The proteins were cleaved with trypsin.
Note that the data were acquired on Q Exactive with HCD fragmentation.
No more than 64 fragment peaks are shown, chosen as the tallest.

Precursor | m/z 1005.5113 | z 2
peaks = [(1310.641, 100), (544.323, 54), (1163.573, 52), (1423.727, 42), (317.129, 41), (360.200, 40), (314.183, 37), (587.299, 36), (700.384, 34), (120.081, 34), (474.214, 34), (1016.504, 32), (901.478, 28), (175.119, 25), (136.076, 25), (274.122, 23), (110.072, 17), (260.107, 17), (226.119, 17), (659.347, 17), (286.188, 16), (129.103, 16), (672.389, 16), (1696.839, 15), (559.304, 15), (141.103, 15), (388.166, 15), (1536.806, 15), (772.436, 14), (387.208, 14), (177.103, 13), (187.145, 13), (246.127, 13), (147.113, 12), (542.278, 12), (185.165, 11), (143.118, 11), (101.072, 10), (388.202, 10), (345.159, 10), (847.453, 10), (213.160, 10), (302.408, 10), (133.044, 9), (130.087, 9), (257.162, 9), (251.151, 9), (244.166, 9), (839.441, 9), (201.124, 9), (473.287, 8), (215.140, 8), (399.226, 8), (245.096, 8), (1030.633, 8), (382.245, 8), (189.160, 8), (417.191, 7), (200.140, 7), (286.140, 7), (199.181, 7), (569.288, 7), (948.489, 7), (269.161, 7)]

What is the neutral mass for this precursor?
2009.008 Da, from (m/z − 1.00728) × 2.

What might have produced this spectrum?
K[GG]AC[Carbamidomethyl]LIFFDEIDAIGGAR (99%)

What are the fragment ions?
{"120.08": "immonium F", "133.04": "immonium C(cam)", "175.12": "y1", "246.13": "int. C[Carbamidomethyl]L-28", "274.12": "int. C[Carbamidomethyl]L", "286.19": "a2", "314.18": "b2", "345.16": "int. AC[Carbamidomethyl]L", "360.20": "y4", "387.21": "int. C[Carbamidomethyl]LI", "473.29": "y5", "474.21": "b3", "544.32": "y6", "559.30": "a4", "569.29": "b4-18", "587.30": "b4", "659.35": "y7", "672.39": "a5", "700.38": "b5", "772.44": "y8", "847.45": "b6", "901.48": "y9", "1016.50": "y10", "1163.57": "y11", "1310.64": "y12", "1423.73": "y13", "1536.81": "y14", "1696.84": "y15"}

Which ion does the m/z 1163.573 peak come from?
The m/z 1163.573 peak is y11, meaning the last 11 residues (FDEIDAIGGAR), charge 1+.